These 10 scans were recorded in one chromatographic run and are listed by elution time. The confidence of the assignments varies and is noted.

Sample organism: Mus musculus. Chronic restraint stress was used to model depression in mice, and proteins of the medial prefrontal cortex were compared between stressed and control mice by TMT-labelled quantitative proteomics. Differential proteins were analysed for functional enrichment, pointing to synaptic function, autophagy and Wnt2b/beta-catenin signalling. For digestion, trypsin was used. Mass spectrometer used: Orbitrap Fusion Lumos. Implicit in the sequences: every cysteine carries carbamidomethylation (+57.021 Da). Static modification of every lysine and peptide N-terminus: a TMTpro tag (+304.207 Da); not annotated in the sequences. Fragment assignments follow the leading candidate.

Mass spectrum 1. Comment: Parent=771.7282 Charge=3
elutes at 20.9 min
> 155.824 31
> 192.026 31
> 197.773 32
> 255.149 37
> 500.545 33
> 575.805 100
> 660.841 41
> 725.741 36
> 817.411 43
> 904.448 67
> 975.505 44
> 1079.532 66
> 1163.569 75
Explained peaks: y2-NH3 (255.149) | b8(2+) (575.805) | b10-H2O(2+) (660.841) | y8 (817.411) | y9 (904.448) | y12 (1163.569)
Peptide call: RSELSSADSTASTSQAASPR, 60%

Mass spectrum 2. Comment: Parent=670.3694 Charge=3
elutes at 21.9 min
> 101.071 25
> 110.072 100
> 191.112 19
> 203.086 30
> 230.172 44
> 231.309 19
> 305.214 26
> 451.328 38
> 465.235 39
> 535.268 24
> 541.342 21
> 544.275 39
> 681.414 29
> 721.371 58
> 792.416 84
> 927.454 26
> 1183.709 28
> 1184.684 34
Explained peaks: imm Q (101.071) | imm H (110.072) | whole tag (305.214) | y1 (451.328) | b6(2+) (465.235) | b8-H2O(2+) (535.268) | b8(2+) (544.275) | y3 (681.414) | b4 (721.371) | b5 (792.416)
Peptide call: ESAEAHGTIQTEK, 99%
Calculated monoisotopic mass: 2008.0722 Da
From protein: Keratin-like protein KRT222 (Krt222, Q8CCX5)
Residues whose order the peaks leave open: E1-E4, G7-T8, I9-Q10, T11-E12

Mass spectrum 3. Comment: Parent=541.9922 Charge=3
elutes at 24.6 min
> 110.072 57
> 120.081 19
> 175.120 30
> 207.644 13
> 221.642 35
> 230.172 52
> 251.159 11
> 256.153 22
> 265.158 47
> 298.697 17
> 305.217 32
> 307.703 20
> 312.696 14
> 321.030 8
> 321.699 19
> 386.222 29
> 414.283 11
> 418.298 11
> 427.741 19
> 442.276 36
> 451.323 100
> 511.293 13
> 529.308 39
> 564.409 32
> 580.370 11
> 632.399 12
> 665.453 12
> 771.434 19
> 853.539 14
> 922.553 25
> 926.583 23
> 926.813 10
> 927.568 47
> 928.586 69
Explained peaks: imm H (110.072) | b1(2+) (221.642) | whole tag (305.217) | b3-H2O(2+) (312.696) | b3(2+) (321.699) | b4(2+) (386.222) | a1 (414.283) | b5-H2O(2+) (427.741) | b1 (442.276) | y1 (451.323) | y2 (564.409) | y3 (665.453) | b4 (771.434) | y5 (853.539)
Peptide call: HLSETSTLK, 85% / HSLETSTLK, 10%
Calculated monoisotopic mass: 1622.9489 Da
From protein: Serine/threonine-protein kinase NIM1 (Nim1k, Q8BHI9)
Residues whose order the peaks leave open: L2-S3, T5-S6

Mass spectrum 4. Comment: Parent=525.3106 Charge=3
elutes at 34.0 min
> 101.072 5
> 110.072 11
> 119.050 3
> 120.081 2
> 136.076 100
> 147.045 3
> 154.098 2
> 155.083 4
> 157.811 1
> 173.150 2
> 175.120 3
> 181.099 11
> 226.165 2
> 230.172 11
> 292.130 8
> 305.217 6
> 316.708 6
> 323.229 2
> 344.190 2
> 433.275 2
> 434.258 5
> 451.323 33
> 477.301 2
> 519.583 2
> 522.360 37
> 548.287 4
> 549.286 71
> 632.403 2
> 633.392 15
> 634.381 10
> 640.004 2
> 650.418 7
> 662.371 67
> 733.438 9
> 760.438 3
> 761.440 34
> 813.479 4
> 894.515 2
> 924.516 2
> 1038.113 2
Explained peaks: imm Q (101.072) | imm Y (136.076) | y1(2+) (226.165) | internal YQ (292.130) | whole tag (305.217) | b1 (434.258) | y1 (451.323) | y2 (522.360) | b2 (549.286) | y3-NH3 (633.392) | a3 (634.381) | y3 (650.418) | b3 (662.371) | b4 (761.440) | y4 (813.479)
Peptide call: EDLVYQAK, 99%
Calculated monoisotopic mass: 1572.9009 Da
From protein: 14-3-3 protein epsilon (Ywhae, P62259)
Residues whose order the peaks leave open: none

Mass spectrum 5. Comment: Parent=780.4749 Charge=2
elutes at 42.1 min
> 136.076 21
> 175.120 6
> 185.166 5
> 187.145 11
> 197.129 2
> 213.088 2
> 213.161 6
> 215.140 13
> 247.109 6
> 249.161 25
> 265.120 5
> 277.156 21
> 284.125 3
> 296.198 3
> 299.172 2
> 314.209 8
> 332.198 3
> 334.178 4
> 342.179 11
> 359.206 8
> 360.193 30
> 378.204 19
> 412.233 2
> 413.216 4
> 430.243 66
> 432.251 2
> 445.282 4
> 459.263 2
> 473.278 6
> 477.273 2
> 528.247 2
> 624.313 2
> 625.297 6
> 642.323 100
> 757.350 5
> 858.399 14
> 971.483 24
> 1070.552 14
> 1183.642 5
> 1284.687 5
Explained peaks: -
Peptide call: EALFSVASK, 60%

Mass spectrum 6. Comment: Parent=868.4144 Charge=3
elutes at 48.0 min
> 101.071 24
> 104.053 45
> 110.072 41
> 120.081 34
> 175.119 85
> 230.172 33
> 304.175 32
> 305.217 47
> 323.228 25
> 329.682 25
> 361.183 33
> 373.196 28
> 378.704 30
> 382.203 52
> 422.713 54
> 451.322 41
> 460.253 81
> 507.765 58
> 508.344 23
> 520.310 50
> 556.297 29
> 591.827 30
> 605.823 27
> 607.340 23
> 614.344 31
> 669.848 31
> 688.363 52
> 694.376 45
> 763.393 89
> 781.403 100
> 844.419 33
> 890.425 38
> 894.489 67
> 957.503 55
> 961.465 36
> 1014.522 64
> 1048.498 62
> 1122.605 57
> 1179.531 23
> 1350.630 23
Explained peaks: imm Q (101.071) | imm M (104.053) | y1 (175.119) | whole tag (305.217) | y3 (361.183) | y4 (460.253) | b2 (520.310) | b3 (607.340) | y6 (688.363) | b4 (694.376) | b5-H2O (763.393) | b5 (781.403) | y8 (890.425) | b6 (894.489) | y9 (961.465) | y10 (1048.498) | b8 (1122.605) | y11 (1179.531)
Peptide call: SQSSSLLDMGNMSASDLDVADR, 99%
Calculated monoisotopic mass: 2602.2175 Da
From protein: Exocyst complex component 1 (Exoc1, Q8R3S6)
Residues whose order the peaks leave open: S1-Q2, L7-D8, M9-N11, S15-D16, L17-D18, A20-D21

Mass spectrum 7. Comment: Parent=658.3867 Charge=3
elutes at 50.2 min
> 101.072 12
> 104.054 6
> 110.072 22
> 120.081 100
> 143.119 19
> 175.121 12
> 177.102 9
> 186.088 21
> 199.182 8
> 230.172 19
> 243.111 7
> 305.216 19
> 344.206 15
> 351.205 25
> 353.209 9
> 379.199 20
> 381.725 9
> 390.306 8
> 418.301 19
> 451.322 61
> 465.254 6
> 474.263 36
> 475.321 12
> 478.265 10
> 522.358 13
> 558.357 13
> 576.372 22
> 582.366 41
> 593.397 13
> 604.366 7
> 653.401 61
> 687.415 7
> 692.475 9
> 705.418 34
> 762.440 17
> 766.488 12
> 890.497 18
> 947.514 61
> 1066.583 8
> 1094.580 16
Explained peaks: imm Q (101.072) | imm M (104.054) | imm F (120.081) | internal GQ (186.088) | internal GQG (243.111) | whole tag (305.216) | a1 (390.306) | b1 (418.301) | y1 (451.322) | b2 (475.321) | b3-H2O (558.357) | b3 (576.372) | y2 (582.366) | y3 (653.401) | b4-H2O (687.415) | b4 (705.418) | b5 (762.440) | y4 (766.488) | b6 (890.497) | b7 (947.514) | b8 (1094.580)
Peptide call: IGTEGQGFLIAMK, 99%
Calculated monoisotopic mass: 1972.1313 Da
From protein: Isobutyryl-CoA dehydrogenase, mitochondrial (Acad8, Q9D7B6)
Residues whose order the peaks leave open: none

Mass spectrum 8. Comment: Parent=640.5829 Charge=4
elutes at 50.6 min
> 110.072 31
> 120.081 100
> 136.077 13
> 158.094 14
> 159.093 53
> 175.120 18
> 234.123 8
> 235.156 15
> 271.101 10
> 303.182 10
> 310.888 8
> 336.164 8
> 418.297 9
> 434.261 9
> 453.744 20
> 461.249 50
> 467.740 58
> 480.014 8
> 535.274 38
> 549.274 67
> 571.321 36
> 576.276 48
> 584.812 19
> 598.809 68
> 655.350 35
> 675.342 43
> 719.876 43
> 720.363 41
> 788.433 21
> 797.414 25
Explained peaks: imm H (110.072) | imm F (120.081) | imm Y (136.077) | y1-NH3 (158.094) | imm W (159.093) | y1 (175.120) | y3 (303.182) | b1 (434.261) | y5 (461.249) | b5(2+) (467.740) | b6(2+) (549.274) | b2 (571.321) | y6 (576.276) | b7(2+) (598.809) | b8(2+) (655.350) | y7 (675.342) | b9(2+) (719.876) | y8 (788.433) | b4 (797.414)
Peptide call: EHPEHYVLEWFLVDGTGAR, 99%
Calculated monoisotopic mass: 2558.2879 Da
From protein: Basal cell adhesion molecule (Bcam, Q9R069)
Residues whose order the peaks leave open: P3-E4, W10-F11, G15-T16, G17-A18

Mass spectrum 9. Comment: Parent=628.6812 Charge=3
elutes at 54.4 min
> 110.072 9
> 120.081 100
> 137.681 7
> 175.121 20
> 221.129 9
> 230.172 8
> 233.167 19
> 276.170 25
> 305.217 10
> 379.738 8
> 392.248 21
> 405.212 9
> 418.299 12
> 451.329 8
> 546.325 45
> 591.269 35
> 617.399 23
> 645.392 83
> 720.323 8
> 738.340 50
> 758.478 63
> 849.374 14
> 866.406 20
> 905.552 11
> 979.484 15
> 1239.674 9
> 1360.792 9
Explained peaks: imm F (120.081) | y1 (175.121) | y2 (276.170) | whole tag (305.217) | b1 (392.248) | y3 (405.212) | b3 (546.325) | y5 (591.269) | a4 (617.399) | b4 (645.392) | y6-H2O (720.323) | y6 (738.340) | b5 (758.478) | y7-NH3 (849.374) | y7 (866.406) | b6 (905.552) | y8 (979.484)
Peptide call: SPGVLFLQFGEETR, 99%
Calculated monoisotopic mass: 1883.0114 Da
From protein: SRC kinase signaling inhibitor 1 (Srcin1, Q9QWI6)
Residues whose order the peaks leave open: P2-G3, G10-E11

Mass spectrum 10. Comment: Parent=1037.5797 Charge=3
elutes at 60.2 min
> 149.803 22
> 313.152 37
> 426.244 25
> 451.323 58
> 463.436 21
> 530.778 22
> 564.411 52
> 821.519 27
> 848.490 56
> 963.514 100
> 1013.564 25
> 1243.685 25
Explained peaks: internal PSQ (313.152) | y1 (451.323) | y2 (564.411) | y4 (821.519) | b6 (848.490) | b7 (963.514) | y20-H2O(2+) (1243.685)
Peptide call: SSQGAIDPSLFPSQILCLAEQIK, 60%